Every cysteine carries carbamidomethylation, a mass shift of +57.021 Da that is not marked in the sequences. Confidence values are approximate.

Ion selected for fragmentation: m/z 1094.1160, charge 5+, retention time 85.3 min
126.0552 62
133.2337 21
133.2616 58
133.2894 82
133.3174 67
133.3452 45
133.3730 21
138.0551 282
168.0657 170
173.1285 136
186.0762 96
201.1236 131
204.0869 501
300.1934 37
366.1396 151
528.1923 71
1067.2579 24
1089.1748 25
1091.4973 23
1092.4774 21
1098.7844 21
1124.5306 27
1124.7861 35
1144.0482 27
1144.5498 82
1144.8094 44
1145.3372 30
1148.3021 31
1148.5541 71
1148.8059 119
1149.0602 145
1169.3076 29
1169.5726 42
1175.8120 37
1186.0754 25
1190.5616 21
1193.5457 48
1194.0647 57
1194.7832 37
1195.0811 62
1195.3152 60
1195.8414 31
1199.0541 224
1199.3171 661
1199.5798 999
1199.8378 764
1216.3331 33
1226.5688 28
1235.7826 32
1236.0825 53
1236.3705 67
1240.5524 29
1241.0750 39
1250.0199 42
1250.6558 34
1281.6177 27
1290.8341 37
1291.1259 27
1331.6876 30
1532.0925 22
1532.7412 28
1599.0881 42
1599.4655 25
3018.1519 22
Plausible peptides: none found
Observed mass: 5465.544 Da

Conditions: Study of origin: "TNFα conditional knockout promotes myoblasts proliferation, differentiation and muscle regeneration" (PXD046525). Taxon: Mus musculus. The sample: material: primary myoblasts; genotype: floxed control (Tnf flox); time: 2 days differentiation; extract: cytoplasmic protein fraction. Proteolysis: trypsin. Acquisition: HCD on Orbitrap Exploris 480.